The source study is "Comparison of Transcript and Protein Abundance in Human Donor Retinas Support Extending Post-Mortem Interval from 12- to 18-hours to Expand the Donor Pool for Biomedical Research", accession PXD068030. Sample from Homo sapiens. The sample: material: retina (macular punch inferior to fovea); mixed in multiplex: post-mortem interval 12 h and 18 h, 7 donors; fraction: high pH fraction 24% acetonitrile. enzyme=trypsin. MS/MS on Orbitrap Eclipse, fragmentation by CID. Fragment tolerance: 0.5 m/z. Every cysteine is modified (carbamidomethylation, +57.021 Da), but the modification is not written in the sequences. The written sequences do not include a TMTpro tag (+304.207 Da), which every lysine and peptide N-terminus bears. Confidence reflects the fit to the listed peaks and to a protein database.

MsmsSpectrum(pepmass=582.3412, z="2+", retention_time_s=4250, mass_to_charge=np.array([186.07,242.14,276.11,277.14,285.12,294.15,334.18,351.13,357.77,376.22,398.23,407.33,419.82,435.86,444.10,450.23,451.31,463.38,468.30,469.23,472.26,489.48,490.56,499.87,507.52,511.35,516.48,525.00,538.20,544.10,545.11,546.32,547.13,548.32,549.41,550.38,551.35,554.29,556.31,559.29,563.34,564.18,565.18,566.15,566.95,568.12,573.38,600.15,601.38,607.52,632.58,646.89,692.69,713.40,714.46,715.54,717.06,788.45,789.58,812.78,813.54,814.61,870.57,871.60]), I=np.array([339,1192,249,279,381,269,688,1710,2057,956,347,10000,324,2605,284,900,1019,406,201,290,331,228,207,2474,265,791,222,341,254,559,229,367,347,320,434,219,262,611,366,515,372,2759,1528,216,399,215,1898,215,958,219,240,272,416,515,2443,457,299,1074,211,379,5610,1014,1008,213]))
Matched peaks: y2-18 276.11, y2-17 277.14, y2 294.15, y3-17 334.18, y3 351.13, b1 376.22, y4 450.23, y5-17 546.32, y5 563.34, b3 601.38, b4 714.46, b4 iso1 715.54, y7 788.45, y7 iso1 789.58, b5 813.54, b5 iso1 814.61, b6 870.57, b6 iso1 871.60
First choice: APQLVGQF
Estimated confidence: confident
Calculated monoisotopic mass: 1162.6671 Da
Error: +0.6 ppm
Share of listed intensity explained: 33%
Bond coverage: 5 of 7
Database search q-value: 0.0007
From protein: Programmed cell death protein 4 (PDCD4, Q53EL6)
Position in protein: 257-264
Species: Homo sapiens
Observed mass: 1162.668 Da
Residues the ladder does not order: P2-Q3, Q7-F8